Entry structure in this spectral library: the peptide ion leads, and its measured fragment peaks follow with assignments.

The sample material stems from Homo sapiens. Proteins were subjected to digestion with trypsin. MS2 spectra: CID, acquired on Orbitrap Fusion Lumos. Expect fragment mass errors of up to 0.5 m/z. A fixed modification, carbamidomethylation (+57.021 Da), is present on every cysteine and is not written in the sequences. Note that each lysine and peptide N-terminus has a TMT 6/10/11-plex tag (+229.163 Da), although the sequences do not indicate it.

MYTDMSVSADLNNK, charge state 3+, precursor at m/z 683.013
-----
230.2 (4%)
274.1 (17%)
313.3 (6%)
350.8 (5%)
359.3 (8%) y1-NH3 or y4++
373.3 (5%)
376.3 (43%) y1
377.4 (12%) y1 iso1
387.2 (7%)
408.6 (8%)
417.0 (5%)
444.0 (6%)
452.5 (4%)
460.2 (7%)
471.0 (38%)
473.3 (9%) y2-NH3
478.6 (6%)
479.9 (14%)
487.5 (22%)
490.4 (59%) y2
491.4 (19%) y2 iso1
496.0 (18%) y7++
501.3 (7%)
520.5 (100%) b7-H2O++
521.4 (6%)
524.4 (4%) b2
529.6 (34%) b7++
537.1 (5%)
555.1 (5%)
563.7 (24%)
564.4 (41%)
570.3 (7%)
573.1 (62%) b8++
580.2 (5%)
586.4 (7%) y3-H2O
587.4 (40%) y3-NH3
588.4 (16%) y3-NH3 iso1
589.3 (5%)
590.6 (7%)
599.2 (21%)
599.8 (75%)
604.4 (100%) y3
605.4 (45%) y3 iso1
606.3 (4%)
608.4 (11%) b9++
626.5 (5%)
648.4 (5%)
650.4 (25%)
651.4 (25%)
657.1 (16%)
662.5 (8%)
665.7 (21%) b10++
666.4 (19%)
667.2 (8%)
668.3 (5%)
671.8 (75%)
674.4 (11%)
700.4 (12%) y4-NH3
701.5 (6%) y4-NH3 iso1
713.6 (7%)
717.5 (15%) y4
718.5 (10%)
722.3 (20%) b11++ or b4-H2O
723.0 (54%)
740.4 (8%) b4
741.5 (6%)
767.5 (7%)
771.0 (11%)
780.0 (11%)
814.6 (6%) y5-H2O
815.5 (22%) y5-NH3
816.5 (14%) y5-NH3 iso1
828.2 (14%)
832.5 (28%) y5
833.6 (22%)
836.9 (57%)
871.5 (18%) b5
872.4 (19%)
886.6 (9%) y6-NH3
887.6 (6%) y6-NH3 iso1
903.6 (9%) y6
904.6 (9%)
940.5 (20%) b6-H2O
941.5 (21%)
958.5 (20%) b6
959.5 (19%)
972.5 (5%)
973.6 (15%) y7-NH3
974.6 (11%) y7-NH3 iso1
990.6 (17%) y7
991.6 (14%) y7 iso1
1039.6 (5%) b7-H2O
1057.5 (45%) b7
1058.5 (58%)
1059.6 (7%)
1144.6 (7%) b8
1145.6 (7%)
1216.6 (6%)
1330.7 (12%) b10
1331.6 (21%)
-----
Match probability: 99%